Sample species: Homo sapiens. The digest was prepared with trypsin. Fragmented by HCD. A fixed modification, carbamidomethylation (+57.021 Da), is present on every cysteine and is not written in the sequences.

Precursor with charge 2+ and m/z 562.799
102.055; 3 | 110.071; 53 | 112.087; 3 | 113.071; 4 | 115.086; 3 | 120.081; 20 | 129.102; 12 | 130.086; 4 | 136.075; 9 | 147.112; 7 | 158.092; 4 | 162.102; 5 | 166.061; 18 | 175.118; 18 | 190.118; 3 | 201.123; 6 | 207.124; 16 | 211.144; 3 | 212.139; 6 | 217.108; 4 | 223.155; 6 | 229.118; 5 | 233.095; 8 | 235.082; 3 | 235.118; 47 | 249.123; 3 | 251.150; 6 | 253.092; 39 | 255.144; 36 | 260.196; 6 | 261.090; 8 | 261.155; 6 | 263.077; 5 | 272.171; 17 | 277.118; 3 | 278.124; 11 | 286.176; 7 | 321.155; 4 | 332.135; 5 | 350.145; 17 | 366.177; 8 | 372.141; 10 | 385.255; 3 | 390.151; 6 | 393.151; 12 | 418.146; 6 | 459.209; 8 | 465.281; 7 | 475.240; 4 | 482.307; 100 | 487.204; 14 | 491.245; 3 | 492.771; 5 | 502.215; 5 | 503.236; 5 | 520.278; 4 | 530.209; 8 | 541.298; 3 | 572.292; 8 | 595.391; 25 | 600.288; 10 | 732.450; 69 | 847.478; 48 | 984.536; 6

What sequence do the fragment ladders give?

The precursor m/z of 562.799 at charge 2+ translates to a neutral mass of 1123.583 Da.

y ladder from the C-terminus, baseline water + proton = 19.018:
y1 175.118: +156.100 = R
y2 272.171: +97.053 = P
y3 385.255: +113.084 = L/I
y4 482.307: +97.052 = P
y5 595.391: +113.084 = L/I
y6 732.450: +137.059 = H
y7 847.478: +115.028 = D
y8 984.536: +137.058 = H
From the end of the y ladder to the whole peptide (MH+): 140.05 = P with the terminal +43.01

From the N-terminus, the b series, with one proton (1.007) as its origin:
b2 278.124: +277.117 = a gap that fits N + Y (order open)
b3 393.151: +115.027 = D
b4 530.209: +137.058 = H

The peptide that matches is [+43.0058]-PHDHIPLPR, with a calculated mass of 1123.589 Da. These steps cannot tell L from I.

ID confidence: 0.99
Explained peaks: {"110.071": "immonium H", "112.087": "immonium R-NH3", "113.071": "a1", "158.092": "y1-NH3", "175.118": "y1", "211.144": "internal-IP", "223.155": "internal-HI-CO", "251.150": "internal-HI", "253.092": "internal-HD", "255.144": "y2-NH3", "272.171": "y2", "278.124": "b2", "366.177": "internal-DHI", "385.255": "y3", "390.151": "internal-HDH", "393.151": "b3", "465.281": "y4-NH3", "482.307": "y4", "492.771": "y8 2+", "502.215": "a4", "503.236": "internal-HDHI", "530.209": "b4", "595.391": "y5", "732.450": "y6", "847.478": "y7", "984.536": "y8"}